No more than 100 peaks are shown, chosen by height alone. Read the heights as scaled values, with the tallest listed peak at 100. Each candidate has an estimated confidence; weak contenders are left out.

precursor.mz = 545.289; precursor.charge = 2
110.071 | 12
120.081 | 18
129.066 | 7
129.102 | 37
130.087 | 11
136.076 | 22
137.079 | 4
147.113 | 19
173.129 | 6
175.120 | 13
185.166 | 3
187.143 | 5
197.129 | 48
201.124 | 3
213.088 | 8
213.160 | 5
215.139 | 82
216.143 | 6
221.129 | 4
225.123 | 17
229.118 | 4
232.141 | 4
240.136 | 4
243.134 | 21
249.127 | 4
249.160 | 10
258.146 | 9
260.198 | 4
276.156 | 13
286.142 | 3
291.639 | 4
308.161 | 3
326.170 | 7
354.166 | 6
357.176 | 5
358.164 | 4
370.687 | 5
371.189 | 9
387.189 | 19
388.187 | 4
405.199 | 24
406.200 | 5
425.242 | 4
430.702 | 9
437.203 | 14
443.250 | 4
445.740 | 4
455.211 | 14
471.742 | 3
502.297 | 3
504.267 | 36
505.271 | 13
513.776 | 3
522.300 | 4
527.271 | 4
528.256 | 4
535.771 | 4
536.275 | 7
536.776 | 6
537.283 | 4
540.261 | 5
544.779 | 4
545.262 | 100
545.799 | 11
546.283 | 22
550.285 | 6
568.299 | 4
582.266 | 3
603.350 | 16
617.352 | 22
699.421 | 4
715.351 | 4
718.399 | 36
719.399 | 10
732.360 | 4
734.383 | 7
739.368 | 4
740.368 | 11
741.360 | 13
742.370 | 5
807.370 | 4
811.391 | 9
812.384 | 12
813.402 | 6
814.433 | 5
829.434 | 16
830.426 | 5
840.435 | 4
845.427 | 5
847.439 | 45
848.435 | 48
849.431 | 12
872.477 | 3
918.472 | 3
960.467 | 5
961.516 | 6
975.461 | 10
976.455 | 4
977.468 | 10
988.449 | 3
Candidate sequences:
#1 EIETLVEEK [very strong, 99%]
Elemental formula: C47H80N10O19
Monoisotopic mass: 1088.5601 Da
Intensity explained: 48%
Bonds covered: 7 of 8
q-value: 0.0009
Protein: Prolyl 3-hydroxylase 1 (P3h1, Q3V1T4)
Position in protein: 430-438
Measured neutral mass: 1088.563 Da
Stretches of unproven order: E1-I2
Matched peaks:
m/z 215.139: a2+
m/z 848.435: y7+ isotope
m/z 847.439: y7+
m/z 129.102: y1-H2O+
m/z 718.399: y6+
m/z 504.267: y4+
m/z 405.199: y3+
m/z 617.352: y5+
m/z 243.134: b2+
m/z 387.189: y3-H2O+
m/z 147.113: y1+
m/z 225.123: b2-H2O+
m/z 829.434: y7-H2O+
m/z 455.211: b4-H2O+
m/z 505.271: y4+ isotope
m/z 276.156: y2+
m/z 849.431: y7+ 2nd isotope
m/z 130.087: y1-NH3+
m/z 719.399: y6+ isotope
m/z 258.146: y2-H2O+
m/z 216.143: a2+ isotope
m/z 354.166: b3-H2O+
m/z 406.200: y3+ isotope
m/z 213.160: internal LV
m/z 443.250: internal ETLV
m/z 358.164: internal VEE
m/z 229.118: internal VE
m/z 568.299: b5-H2O+
m/z 185.166: internal LV-CO
m/z 201.124: internal VE-CO

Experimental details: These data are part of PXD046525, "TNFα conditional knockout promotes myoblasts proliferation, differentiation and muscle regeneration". In terms of species, the sample is from Mus musculus. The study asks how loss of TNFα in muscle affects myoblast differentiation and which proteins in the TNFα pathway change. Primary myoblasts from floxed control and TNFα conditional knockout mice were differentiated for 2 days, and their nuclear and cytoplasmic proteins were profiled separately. Experimental condition: material: primary myoblasts; genotype: floxed control (Tnf flox); time: 2 days differentiation; extract: cytoplasmic protein fraction. Proteins were proteolysed with trypsin. Precursors were fragmented using HCD; instrument: Orbitrap Exploris 480.